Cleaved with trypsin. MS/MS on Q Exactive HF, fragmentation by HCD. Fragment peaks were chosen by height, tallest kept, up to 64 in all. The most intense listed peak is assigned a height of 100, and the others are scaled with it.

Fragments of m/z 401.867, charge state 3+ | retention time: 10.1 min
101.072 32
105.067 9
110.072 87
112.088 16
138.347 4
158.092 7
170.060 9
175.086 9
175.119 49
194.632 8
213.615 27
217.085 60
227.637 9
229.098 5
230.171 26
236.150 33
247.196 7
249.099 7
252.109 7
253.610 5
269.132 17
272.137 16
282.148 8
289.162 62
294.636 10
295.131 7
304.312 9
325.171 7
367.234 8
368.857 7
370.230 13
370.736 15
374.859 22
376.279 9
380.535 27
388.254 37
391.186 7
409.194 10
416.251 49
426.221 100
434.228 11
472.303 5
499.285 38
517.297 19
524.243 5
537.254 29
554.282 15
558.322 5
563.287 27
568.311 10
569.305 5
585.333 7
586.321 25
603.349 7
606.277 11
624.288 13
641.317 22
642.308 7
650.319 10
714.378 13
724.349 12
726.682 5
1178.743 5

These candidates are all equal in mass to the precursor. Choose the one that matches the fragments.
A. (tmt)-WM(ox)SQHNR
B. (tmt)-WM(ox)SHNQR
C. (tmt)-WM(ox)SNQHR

(tmt)-WM(ox)SQHNR, option A. Ion matches (b and y): 9 for A, 6 for B and 6 for C.

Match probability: 0.99
Interpreted peaks: 101.072 -> imm. Q; 110.072 -> imm. H; 112.088 -> imm. R-NH3; 158.092 -> y1-NH3; 175.119 -> y1; 213.615 -> y3^2; 230.171 -> whole tag; 252.109 -> int(HN); 269.132 -> y4-NH3^2; 272.137 -> y2-NH3; 289.162 -> y2; 380.535 -> parent-CH4SO^3; 388.254 -> a1; 409.194 -> y3-NH3; 416.251 -> b1; 426.221 -> y3; 499.285 -> b2-CH4SO; 537.254 -> y4-NH3; 554.282 -> y4; 563.287 -> b2; 586.321 -> b3-CH4SO; 624.288 -> y5-NH3; 641.317 -> y5; 650.319 -> b3; 714.378 -> b4-CH4SO; 724.349 -> y6-CH4SO